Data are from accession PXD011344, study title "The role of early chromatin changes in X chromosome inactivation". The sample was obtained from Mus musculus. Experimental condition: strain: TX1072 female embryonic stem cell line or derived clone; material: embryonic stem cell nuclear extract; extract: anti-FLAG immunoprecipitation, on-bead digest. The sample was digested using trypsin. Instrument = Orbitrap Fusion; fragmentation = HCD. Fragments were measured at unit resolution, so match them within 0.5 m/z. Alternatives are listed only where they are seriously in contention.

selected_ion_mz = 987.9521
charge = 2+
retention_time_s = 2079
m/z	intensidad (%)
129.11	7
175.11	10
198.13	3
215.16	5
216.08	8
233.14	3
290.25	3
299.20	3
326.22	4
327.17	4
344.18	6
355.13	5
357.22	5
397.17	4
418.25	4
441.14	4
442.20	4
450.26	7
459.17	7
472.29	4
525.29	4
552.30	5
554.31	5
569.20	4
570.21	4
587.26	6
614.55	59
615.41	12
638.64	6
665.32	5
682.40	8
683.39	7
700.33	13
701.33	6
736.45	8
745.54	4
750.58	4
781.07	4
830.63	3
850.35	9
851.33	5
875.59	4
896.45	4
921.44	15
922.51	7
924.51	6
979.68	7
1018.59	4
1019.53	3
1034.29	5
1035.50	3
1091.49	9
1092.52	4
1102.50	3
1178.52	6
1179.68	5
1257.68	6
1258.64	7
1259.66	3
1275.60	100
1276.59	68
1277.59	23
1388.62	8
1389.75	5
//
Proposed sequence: GASQQDLPSGLANSCQQDR
How sure: 98%
Close rivals: none in contention
Mods: none; Formula: C77H127N27O32S; Monoisotopic mass: 1973.8861 Da; Bond coverage: 14 of 18; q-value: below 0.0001; Measured neutral mass: 1973.890 Da; Order not fixed by the main ion series: G1-A2, G10-L11, S14-Q16
Fragment ions: b_2 = 129.11; y_1 = 175.11; b_3-H2O = 198.13; b_3 = 216.08; y_2 = 290.25; b_4-H2O = 326.22; b_4 = 344.18; y_3 = 418.25; b_5 = 472.29; b_6-H2O = 569.20; b_6-NH3 = 570.21; b_6 = 587.26; b_7-H2O = 682.40; b_7 = 700.33; b_7 isotope = 701.33; y_6 = 736.45; y_7 = 850.35; y_7 isotope = 851.33; y_8 = 921.44; y_8 isotope = 922.51; y_10 = 1091.49; y_10 isotope = 1092.52; y_11 = 1178.52; y_11 isotope = 1179.68; y_12-NH3 = 1258.64; y_12-NH3 isotope = 1259.66; y_12 = 1275.60; y_12 isotope = 1276.59; y_13 = 1388.62; y_13 isotope = 1389.75